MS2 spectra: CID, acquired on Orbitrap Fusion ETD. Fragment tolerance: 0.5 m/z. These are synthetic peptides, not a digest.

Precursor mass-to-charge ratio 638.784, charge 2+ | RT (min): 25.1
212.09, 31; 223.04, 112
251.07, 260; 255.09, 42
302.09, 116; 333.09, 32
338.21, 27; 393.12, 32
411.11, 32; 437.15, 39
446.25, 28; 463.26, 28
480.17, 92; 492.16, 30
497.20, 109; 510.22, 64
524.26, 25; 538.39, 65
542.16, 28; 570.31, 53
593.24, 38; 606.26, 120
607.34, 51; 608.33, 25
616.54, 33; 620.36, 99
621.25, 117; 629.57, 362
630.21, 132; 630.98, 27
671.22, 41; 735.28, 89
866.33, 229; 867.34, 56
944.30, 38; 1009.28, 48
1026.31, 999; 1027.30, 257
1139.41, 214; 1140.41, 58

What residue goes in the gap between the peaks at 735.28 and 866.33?
It works out to 131.05, which fits methionine (M) (residue mass 131.04).

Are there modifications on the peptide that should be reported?
Yes, this peptide has carbamidomethylation on C3 and carbamidomethylation on C6.

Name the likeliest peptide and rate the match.
HLC[Carbamidomethyl]MEC[Carbamidomethyl]LGTR [0.99]

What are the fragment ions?
y3+ 333.09 | y4+ 446.25 | y5+ 606.26 | y6+ 735.28 | y7+ 866.33 | y8+ 1026.31 | y9+ 1139.41 | y9++ 570.31 | b2+ 251.07 | b3+ 411.11 | b4+ 542.16 | b5+ 671.22 | b7+ 944.30 | y8-NH3+ 1009.28 | b3-H2O+ 393.12 | b4-H2O+ 524.26 | a2+ 223.04 | p-H2O++ 629.57 | y5+ M+1 607.34 | y7+ M+1 867.34 | y8+ M+1 1027.30 | y9+ M+1 1140.41

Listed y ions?
y3, y4, y5, y6, y7, y8 and y9.

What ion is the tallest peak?
You are looking at y8+ at m/z 1026.31, which corresponds to the last 8 residues (CMECLGTR), charge 1+.

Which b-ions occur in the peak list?
b2, b3, b4, b5 and b7.

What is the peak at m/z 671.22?
The m/z 671.22 peak is b5+, meaning the first 5 residues (HLCME), charge 1+.